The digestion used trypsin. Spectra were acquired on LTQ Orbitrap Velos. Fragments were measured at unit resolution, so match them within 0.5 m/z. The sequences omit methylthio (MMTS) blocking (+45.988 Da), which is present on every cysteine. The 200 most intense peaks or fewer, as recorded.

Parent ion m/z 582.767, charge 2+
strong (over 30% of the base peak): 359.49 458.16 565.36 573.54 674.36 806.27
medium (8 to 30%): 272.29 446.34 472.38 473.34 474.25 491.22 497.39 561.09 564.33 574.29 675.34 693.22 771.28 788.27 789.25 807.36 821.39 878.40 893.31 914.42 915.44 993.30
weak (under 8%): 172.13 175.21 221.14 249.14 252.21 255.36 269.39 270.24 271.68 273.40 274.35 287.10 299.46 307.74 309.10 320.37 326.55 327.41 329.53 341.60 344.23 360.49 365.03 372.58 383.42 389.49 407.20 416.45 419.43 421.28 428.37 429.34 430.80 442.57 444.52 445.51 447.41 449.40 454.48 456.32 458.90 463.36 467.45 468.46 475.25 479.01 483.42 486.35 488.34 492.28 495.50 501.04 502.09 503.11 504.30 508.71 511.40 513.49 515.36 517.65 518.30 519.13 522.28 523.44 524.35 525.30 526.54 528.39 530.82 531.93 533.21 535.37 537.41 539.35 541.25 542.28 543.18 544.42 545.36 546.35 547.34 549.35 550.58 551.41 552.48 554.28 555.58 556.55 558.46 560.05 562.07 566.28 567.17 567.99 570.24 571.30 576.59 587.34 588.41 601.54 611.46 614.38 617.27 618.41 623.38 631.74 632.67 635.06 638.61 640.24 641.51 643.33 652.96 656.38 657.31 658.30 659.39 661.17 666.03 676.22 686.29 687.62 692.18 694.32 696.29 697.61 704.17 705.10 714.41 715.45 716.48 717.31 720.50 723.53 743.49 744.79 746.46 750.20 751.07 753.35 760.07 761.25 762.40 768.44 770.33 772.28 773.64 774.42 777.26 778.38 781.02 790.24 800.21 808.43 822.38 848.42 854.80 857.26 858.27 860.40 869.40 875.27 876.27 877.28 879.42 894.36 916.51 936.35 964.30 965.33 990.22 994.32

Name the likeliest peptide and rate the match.
GNDGFSDISPR 99%

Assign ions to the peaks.
* 674.36 = y6
* 359.49 = y3
* 573.54 = precursor-H2O^2
* 806.27 = b8
* 789.25 = b8-NH3
* 878.40 = y8
* 472.38 = y4
* 491.22 = b5
* 675.34 = y6+i
* 272.29 = y2
* 474.25 = b5-NH3
* 821.39 = y7
* 893.31 = b9
* 993.30 = y9
* 497.39 = y9^2
* 788.27 = b8-H2O
* 807.36 = b8+i
* 561.09 = b6-NH3
* 693.22 = b7
* 879.42 = y8+i
* 876.27 = b9-NH3
* 790.24 = b8-NH3+i
* 875.27 = b9-H2O
* 822.38 = y7+i
* 360.49 = y3+i
* 287.10 = b3
* 894.36 = b9+i
* 570.24 = y5-NH3
* 587.34 = y5
* 877.28 = b9-NH3+i
* 994.32 = y9+i
* 492.28 = b5+i
* 657.31 = y6-NH3
* 562.07 = b6-NH3+i
* 175.21 = y1
* 475.25 = b5-NH3+i
* 344.23 = b4
* 694.32 = b7+i
* 588.41 = y5+i

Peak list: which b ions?
b3, b4, b5, b7, b8 and b9.